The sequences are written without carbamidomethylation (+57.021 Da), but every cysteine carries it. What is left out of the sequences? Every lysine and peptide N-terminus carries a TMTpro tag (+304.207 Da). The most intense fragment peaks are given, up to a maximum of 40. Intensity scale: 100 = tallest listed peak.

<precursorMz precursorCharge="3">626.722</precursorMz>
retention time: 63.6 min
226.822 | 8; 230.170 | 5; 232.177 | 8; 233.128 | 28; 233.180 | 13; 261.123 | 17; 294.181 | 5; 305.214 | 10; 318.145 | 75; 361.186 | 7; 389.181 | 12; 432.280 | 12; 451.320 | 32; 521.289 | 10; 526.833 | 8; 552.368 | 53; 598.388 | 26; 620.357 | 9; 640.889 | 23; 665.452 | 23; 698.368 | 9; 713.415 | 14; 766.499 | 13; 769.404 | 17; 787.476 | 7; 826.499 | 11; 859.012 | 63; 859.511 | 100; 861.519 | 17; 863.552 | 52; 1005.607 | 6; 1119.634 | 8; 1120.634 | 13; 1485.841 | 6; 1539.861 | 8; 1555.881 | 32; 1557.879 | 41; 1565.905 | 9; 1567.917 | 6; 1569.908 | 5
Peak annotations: y1 at 451.320 | y2 at 598.388 | y3 at 713.415 | y4 at 826.499 | b2 at 521.289 | b3 at 620.357 | b4++ at 526.833 | b6++ at 640.889 | tag ion at 305.214
Possible identities:
1) SEVKIDFK: confident
Molecular formula: C68[13C]21H147N13[15N]6O23 | Explained intensity: 17% | Backbone bonds with an ion: 6 of 7 | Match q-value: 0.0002

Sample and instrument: Proteolytic enzyme: trypsin. Instrument | Orbitrap Fusion Lumos.